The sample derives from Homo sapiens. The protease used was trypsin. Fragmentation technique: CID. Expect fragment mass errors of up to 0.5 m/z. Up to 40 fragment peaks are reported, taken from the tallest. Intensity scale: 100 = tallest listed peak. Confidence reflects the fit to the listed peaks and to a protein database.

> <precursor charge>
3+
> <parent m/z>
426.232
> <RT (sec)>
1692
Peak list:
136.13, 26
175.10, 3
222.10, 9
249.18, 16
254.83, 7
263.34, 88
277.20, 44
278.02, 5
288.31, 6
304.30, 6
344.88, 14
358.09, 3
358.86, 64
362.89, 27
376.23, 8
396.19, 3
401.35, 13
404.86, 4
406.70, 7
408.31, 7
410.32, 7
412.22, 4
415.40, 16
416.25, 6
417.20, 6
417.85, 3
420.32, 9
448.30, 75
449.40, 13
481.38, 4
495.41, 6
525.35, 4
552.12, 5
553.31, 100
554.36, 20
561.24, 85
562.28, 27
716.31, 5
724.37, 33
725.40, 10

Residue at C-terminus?
Arginine, i.e. R.

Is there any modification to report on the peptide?
Yes, modified as follows: a TMT 6/10/11-plex tag on the N-terminus and carbamidomethylation on C5.

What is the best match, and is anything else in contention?
[TMT6plex]-WHYLC[Carbamidomethyl]LR
Probability correct: 99%

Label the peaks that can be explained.
136.13 (Y immonium), 175.10 (y_1), 277.20 (b_2²⁺), 288.31 (y_2), 358.86 (b_3²⁺), 362.89 (y_5²⁺), 415.40 (b_4²⁺), 416.25 (b_1), 420.32 (p-H2O³⁺), 448.30 (y_3), 449.40 (y_3 isotope), 495.41 (b_5²⁺), 525.35 (a_2), 553.31 (b_2), 554.36 (b_2 isotope), 561.24 (y_4), 562.28 (y_4 isotope), 716.31 (b_3), 724.37 (y_5), 725.40 (y_5 isotope)